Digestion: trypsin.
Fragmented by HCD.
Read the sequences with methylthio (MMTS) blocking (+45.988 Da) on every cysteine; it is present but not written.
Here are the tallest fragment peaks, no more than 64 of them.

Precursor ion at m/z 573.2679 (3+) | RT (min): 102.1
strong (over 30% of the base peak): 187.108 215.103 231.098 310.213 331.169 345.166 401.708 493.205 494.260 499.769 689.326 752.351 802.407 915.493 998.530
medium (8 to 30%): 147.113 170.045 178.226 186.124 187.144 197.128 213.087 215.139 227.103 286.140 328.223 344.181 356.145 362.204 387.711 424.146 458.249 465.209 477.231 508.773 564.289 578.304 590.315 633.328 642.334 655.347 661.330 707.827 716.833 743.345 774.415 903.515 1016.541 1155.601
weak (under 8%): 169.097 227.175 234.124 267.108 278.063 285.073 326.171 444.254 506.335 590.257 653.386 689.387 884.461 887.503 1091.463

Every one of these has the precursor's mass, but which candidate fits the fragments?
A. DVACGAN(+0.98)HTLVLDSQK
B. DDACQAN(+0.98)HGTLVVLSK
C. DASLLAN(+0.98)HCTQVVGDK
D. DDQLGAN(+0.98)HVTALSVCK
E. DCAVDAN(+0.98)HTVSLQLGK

A
Matches among the b and y ions: 13 for A, 1 for B, 1 for C, 1 for D and 2 for E.

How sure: 0.98
Ion assignments:
147.113 y1
187.108 a2
215.103 b2
278.063 int ACG
286.140 b3
362.204 y3
477.231 y4
578.304 y10 2+
590.315 y5
633.328 y12-H2O 2+
642.334 y12 2+
689.387 y6
707.827 y13-H2O 2+
716.833 y13 2+
743.345 y14-H2O 2+
752.351 y14 2+
903.515 y8
1155.601 y10